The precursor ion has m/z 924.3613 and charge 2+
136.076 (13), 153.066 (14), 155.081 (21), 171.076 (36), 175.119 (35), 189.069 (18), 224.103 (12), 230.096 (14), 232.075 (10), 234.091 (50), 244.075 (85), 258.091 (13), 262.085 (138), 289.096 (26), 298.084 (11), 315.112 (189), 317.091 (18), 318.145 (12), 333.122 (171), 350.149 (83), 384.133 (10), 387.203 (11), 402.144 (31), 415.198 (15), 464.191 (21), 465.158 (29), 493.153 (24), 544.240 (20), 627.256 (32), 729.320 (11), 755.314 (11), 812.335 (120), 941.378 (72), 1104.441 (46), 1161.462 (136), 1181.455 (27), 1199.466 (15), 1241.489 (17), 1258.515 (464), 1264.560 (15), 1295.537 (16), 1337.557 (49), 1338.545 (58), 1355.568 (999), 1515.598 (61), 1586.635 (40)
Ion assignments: 175.119 is y1; 464.191 is y3; 627.256 is y4; 755.314 is y5; 812.335 is y6; 941.378 is y7; 1104.441 is y8; 1161.462 is y9; 1258.515 is y10; 1355.568 is y11; 1515.598 is y12; 1586.635 is y13; 262.085 is b2; 333.122 is b3; 493.153 is b4; 1241.489 is y10-17; 1337.557 is y11-18; 1338.545 is y11-17; 244.075 is b2-18; 315.112 is b3-18; 234.091 is a2; 465.158 is a4; 155.081 is int PG; 230.096 is int C[Carbamidomethyl]P-28; 232.075 is int AC[Carbamidomethyl]; 258.091 is int C[Carbamidomethyl]P; 318.145 is int PGY; 415.198 is int PPGY; 544.240 is int PPGYE; 136.076 is imm. Y
Interpretation: C[Carbamidomethyl]TAC[Carbamidomethyl]PPGYEGQYC[Carbamidomethyl]ER
P(correct): 0.99
Competing matches: none close
Elemental formula: C75H110N22O27S3
Calculated monoisotopic mass: 1846.7073 Da
Precursor error: +0.4 ppm
Matched intensity: 89%
Backbone bonds with an ion: 12 of 14
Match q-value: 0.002
Taxon: Python bivittatus
Neutral mass: 1846.708 Da
Stretches of unproven order: C1-T2, C13-E14

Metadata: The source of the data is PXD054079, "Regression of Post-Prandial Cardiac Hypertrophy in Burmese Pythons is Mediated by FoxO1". Source organism: Python bivittatus. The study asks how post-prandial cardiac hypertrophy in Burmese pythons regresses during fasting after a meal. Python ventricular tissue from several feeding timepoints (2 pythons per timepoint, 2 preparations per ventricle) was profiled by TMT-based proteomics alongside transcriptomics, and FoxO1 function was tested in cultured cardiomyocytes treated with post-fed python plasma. Conditions of this sample: material: heart ventricle tissue; mixed: pooled feeding timepoints (TMT multiplex). Enzymatic digestion was performed using trypsin. Spectrometer: Q Exactive HF-X. Processing: isotope clusters collapsed and converted to charge 1; other peaks left as measured.